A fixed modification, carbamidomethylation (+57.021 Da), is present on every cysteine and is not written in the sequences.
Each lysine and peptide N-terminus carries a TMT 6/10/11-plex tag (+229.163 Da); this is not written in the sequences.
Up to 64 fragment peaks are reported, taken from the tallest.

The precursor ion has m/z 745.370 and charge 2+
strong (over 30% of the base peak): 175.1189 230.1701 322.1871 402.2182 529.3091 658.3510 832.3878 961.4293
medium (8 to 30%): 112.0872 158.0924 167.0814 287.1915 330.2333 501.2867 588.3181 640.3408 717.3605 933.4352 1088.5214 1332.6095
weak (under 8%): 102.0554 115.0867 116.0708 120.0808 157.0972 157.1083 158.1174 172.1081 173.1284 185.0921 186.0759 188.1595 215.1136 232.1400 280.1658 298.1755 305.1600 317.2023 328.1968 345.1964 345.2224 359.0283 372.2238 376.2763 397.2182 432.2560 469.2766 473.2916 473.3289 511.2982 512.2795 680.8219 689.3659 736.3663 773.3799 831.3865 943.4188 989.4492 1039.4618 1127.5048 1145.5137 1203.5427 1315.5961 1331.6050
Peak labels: E immonium (102.0554) | R-NH3 immonium (112.0872) | int(PS-CO) (157.0972) | y1-H2O (157.1083) | y1-NH3 (158.0924) | int(PS-H2O) (167.0814) | y1 (175.1189) | int(PS) (185.0921) | y2-NH3 (215.1136) | whole tag (230.1701) | y2 (232.1400) | int(PSL-H2O) (280.1658) | b1 (287.1915) | int(PSL) (298.1755) | y3-NH3 (328.1968) | y3 (345.2224) | b2 (402.2182) | y4 (432.2560) | a3 (473.2916) | b3 (501.2867) | y5-H2O (511.2982) | y5-NH3 (512.2795) | y5 (529.3091) | b4 (588.3181) | y6-H2O (640.3408) | y6 (658.3510) | a5 (689.3659) | b5 (717.3605) | precursor-H2O 2+ (736.3663) | y7 (773.3799) | b6 (832.3878) | a7 (933.4352) | b7-H2O (943.4188) | b7 (961.4293) | y9 (989.4492) | y10 (1088.5214) | b9-H2O (1127.5048) | b9 (1145.5137) | y11 (1203.5427)
Leading candidate: GDVSEDEPSLGR, probability 99%
Chemical formula: C58[13C]4H101N16[15N]O25
Explained intensity: 80%
Cleavages seen: 11 of 11
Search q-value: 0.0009
Protein match: mRNA cap guanine-N(7) methyltransferase (Rnmt, Q9D0L8)
Location: 97-108
Taxon: Mus musculus
Measured neutral mass: 1488.725 Da

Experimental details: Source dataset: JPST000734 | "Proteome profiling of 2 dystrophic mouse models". The biological source of the sample is Mus musculus. Sample conditions: strain: C57BL/6 background; material: tibialis anterior muscle; health: mixed: healthy and Duchenne muscular dystrophy models; time: 16 weeks of age; multiplexed genotypes: wild type, mdx, mdx52 (3 mice each); fraction: IEF fraction 07. Enzymatic digestion was performed using trypsin. Mass spectrometer: Q Exactive. Fragmentation method: HCD.